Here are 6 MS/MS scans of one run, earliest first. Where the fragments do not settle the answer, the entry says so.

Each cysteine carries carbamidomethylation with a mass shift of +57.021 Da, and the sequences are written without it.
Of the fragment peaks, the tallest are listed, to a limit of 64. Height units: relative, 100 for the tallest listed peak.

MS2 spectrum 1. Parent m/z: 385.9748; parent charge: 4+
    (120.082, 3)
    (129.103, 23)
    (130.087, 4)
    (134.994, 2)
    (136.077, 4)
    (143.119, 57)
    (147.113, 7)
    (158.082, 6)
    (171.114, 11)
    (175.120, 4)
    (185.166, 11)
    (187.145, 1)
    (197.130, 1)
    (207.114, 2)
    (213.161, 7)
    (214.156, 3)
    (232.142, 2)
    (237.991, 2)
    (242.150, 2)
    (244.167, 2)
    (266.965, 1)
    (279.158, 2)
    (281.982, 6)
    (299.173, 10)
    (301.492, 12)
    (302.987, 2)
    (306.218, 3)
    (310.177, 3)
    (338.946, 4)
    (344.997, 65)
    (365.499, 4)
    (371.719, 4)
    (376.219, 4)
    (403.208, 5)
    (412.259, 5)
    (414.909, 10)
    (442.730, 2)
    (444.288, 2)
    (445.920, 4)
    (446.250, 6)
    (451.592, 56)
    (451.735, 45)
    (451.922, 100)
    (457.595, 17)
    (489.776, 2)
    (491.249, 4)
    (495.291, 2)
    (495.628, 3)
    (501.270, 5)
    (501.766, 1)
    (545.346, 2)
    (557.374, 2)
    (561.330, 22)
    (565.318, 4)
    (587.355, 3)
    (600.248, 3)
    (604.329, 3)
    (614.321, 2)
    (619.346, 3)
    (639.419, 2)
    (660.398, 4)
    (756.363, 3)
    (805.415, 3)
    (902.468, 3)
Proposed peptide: GIQIKVPGEKDTQK, 99%
Assigned peaks:
ion	m/z
y1	147.113
y3	376.219
y4	491.249
y5	619.346
y5++	310.177
y7	805.415
y7++	403.208
y8	902.468
y8++	451.735
y8+++	301.492
y9++	501.270
y10++	565.318
y11+++	414.909
y12+++	457.595
y13+++	495.291
y13++++	371.719
b2	171.114
b3	299.173
b4	412.259
b6	639.419
y1-H2O	129.103
y1-NH3	130.087
y8-H2O++	442.730
a2	143.119
y13+++ 13C	495.628

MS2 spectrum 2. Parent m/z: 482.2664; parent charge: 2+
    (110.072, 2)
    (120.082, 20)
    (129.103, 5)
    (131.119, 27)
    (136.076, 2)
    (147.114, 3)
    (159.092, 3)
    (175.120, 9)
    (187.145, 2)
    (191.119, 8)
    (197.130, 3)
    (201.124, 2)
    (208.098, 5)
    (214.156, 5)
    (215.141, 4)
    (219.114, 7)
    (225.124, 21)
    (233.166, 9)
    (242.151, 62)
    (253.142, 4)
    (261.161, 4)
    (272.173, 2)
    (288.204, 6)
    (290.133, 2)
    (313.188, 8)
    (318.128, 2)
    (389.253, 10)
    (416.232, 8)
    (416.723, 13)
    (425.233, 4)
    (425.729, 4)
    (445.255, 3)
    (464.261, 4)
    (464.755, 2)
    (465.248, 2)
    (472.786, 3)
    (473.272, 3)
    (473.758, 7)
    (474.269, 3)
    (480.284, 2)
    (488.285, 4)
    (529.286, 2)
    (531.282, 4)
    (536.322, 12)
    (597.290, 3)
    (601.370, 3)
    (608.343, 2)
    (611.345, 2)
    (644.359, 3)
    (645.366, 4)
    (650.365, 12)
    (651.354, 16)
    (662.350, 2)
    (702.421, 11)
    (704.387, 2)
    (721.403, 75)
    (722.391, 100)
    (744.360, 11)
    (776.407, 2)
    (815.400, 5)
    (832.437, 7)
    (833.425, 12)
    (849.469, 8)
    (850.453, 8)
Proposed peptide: LQAN[+0.9840]FTIR, 90%
Assigned peaks:
ion	m/z
y1	175.120
y2	288.204
y3	389.253
y4	536.322
y5	651.354
y6	722.391
y7	850.453
y7++	425.729
b2	242.151
b3	313.188
y6-H2O	704.387
y7-H2O	832.437
y7-NH3	833.425
y7-H2O++	416.723
b2-NH3	225.124
a2	214.156
precursor-NH3++	473.758
internal-TI-CO	187.145
internal-TI-H2O	197.130
internal-TI	215.141
Imm-F	120.082

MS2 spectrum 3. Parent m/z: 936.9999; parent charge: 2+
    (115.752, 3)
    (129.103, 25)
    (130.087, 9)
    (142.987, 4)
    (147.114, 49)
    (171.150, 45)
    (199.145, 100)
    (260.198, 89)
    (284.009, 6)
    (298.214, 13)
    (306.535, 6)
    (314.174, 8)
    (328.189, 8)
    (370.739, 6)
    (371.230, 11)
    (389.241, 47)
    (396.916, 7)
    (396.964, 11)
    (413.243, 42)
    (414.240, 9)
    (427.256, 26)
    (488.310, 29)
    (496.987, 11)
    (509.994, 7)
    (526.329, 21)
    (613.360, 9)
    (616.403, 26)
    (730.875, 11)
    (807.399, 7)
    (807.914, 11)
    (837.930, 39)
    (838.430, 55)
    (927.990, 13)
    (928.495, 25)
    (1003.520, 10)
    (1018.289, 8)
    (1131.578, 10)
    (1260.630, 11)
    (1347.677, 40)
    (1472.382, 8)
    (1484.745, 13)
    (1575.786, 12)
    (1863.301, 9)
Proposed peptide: VVVDLSEQEEEKVELK, 99%
Assigned peaks:
ion	m/z
y1	147.114
y2	260.198
y3	389.241
y4	488.310
y5	616.403
y8	1003.520
y9	1131.578
y10	1260.630
y11	1347.677
y12++	730.875
y13	1575.786
y14++	837.930
b2	199.145
b3	298.214
b4	413.243
b5	526.329
b6	613.360
b13	1484.745
b14++	807.399
y1-H2O	129.103
y1-NH3	130.087
y3-H2O	371.230
a2	171.150
precursor-H2O++	927.990
precursor-NH3++	928.495
internal-VVD	314.174
internal-VDL	328.189
internal-VVDL	427.256
y14++ 13C	838.430

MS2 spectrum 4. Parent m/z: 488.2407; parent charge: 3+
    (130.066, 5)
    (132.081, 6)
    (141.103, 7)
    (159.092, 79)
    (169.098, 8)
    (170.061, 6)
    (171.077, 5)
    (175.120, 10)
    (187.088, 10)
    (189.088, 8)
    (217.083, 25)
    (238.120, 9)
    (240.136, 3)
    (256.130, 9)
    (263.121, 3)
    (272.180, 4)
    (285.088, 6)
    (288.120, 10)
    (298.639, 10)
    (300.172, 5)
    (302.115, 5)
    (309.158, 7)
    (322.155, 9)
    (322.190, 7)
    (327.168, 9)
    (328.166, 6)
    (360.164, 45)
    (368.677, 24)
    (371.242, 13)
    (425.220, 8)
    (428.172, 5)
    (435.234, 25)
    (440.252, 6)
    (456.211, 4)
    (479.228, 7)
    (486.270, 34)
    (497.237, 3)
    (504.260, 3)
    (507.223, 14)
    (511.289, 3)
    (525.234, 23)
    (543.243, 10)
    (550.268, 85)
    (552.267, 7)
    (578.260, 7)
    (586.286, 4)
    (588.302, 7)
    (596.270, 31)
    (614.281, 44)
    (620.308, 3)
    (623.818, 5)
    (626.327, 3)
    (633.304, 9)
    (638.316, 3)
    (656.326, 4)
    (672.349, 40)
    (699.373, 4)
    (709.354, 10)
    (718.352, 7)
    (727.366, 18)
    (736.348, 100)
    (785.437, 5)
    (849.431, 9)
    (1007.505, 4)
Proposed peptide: TDAPASALWDIM[+15.9949]R, 99%
Assigned peaks:
ion	m/z
y1	175.120
y2	322.155
y4	550.268
y5	736.348
y5++	368.677
y6	849.431
y6++	425.220
y8	1007.505
y8++	504.260
y10++	588.302
y11++	623.818
b2	217.083
b3	288.120
b5	456.211
b6	543.243
b7	614.281
b8	727.366
y3-CH4SO	371.242
y4-CH4SO	486.270
y5-CH4SO	672.349
y5-NH3++	360.164
y6-CH4SO	785.437
b6-H2O	525.234
b7-H2O	596.270
b8-H2O	709.354
a2	189.088
a7	586.286
a8	699.373
internal-AP-CO	141.103
internal-AP	169.098
internal-PAS-H2O	238.120
internal-APA	240.136
internal-PAS	256.130
internal-LW	300.172
internal-WD	302.115
internal-APAS	327.168
internal-PASAL	440.252
Imm-W	159.092

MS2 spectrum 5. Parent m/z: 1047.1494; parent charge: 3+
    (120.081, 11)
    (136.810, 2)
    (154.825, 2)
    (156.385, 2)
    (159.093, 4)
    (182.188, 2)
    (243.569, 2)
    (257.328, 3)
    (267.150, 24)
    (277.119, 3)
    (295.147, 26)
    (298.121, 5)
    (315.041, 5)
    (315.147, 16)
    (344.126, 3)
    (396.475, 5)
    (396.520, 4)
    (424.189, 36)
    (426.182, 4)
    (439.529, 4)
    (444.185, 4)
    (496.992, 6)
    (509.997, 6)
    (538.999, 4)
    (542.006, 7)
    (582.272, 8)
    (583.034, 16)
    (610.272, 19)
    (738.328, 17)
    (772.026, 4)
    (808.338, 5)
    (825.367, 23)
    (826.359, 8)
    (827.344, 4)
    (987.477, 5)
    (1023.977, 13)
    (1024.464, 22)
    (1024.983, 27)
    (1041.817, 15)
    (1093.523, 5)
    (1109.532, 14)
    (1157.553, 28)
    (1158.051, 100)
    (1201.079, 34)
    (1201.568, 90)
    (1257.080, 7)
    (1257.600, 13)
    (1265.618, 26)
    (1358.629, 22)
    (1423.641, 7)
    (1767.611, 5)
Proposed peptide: FFEWQSPGLPNTAAMEN[+0.9840]GTGPYGEERPR, 75%; or FFEWQSPGLPN[+0.9840]TAAMENGTGPYGEERPR, 15%
Assigned peaks, taking the likeliest candidate:
ion	m/z
y19++	1024.464
y21++	1109.532
y22++	1158.051
y23++	1201.568
y24++	1265.618
y25++	1358.629
b2	295.147
b3	424.189
b4	610.272
b5	738.328
b6	825.367
y24-NH3++	1257.080
b6-NH3	808.338
a2	267.150
a4	582.272
internal-FE	277.119
internal-WQ	315.147
Imm-F	120.081
Imm-W	159.093

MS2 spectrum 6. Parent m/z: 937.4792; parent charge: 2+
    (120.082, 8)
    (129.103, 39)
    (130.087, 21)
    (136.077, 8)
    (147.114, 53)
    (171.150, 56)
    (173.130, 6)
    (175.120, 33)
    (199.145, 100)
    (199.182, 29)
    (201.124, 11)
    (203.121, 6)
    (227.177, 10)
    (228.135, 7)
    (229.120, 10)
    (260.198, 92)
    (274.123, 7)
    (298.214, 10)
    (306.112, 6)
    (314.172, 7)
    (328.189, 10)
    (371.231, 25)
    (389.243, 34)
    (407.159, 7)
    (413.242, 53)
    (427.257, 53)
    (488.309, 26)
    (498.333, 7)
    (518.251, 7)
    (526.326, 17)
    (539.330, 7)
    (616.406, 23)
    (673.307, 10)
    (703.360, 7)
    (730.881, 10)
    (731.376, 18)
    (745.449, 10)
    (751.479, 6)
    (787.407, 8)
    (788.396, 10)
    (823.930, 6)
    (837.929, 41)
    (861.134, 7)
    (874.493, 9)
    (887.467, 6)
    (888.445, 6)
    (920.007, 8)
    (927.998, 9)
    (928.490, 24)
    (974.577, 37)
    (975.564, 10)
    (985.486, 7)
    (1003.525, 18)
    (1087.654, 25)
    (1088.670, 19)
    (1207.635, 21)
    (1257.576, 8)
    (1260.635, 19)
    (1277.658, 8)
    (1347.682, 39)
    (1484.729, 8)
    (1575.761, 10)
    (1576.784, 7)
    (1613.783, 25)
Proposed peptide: VVVDLSEQEEEKVELK via the M+1 peak, 90%
Assigned peaks:
ion	m/z
y1	147.114
y2	260.198
y3	389.243
y4	488.309
y5	616.406
y6	745.449
y7	874.493
y8	1003.525
y10	1260.635
y11	1347.682
y12++	730.881
y13++	788.396
y14++	837.929
y15++	887.467
b2	199.145
b3	298.214
b4	413.242
b5	526.326
b14	1613.783
y1-H2O	129.103
y1-NH3	130.087
y3-H2O	371.231
a2	171.150
a5	498.333
precursor-H2O++	927.998
precursor-NH3++	928.490
internal-LS-CO	173.130
internal-LS	201.124
internal-DL	229.120
internal-VVD	314.172
internal-VDL	328.189
internal-VVDL	427.257
y12++ 13C	731.376

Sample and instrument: The origin of the sample is Homo sapiens. The protease used was trypsin. These are HCD spectra.